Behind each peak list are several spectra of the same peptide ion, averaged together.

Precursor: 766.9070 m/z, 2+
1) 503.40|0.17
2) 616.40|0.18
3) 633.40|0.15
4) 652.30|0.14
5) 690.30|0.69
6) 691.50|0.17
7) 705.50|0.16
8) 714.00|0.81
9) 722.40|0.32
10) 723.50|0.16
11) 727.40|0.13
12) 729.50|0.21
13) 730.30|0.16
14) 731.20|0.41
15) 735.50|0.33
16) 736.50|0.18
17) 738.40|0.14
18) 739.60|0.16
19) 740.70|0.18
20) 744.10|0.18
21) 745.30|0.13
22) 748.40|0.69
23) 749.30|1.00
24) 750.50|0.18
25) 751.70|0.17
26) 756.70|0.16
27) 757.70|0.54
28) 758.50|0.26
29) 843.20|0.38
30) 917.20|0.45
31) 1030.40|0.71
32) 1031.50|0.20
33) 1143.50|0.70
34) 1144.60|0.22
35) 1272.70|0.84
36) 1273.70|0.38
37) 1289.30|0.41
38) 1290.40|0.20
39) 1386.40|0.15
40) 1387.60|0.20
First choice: SRPSFDNILLENK
Confidence in the match: 0.99
PTMs: none
Monoisotopic mass: 1531.7995 Da
Intensity explained: 49%
Protein: Meiotically up-regulated gene 87 protein (mug87, O94418)
Location: 145-157
Order taken from the database: S1-R2, P3-D6
Marked peaks: y4+ (503.40) | y5+ (616.40) | y6+ (729.50) | y7+ (843.20) | y11+ (1289.30) | b6+ (690.30) | b8+ (917.20) | b9+ (1030.40) | b10+ (1143.50) | b11+ (1272.70) | b12+ (1386.40) | parent-H2O++ (757.70) | b9+ isotope (1031.50) | b10+ isotope (1144.60) | b11+ isotope (1273.70) | y11+ isotope (1290.40)

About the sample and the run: The sample was sourced from Schizosaccharomyces pombe. The fragments were produced by CID. MS2 resolution: low (0.5 m/z tolerance).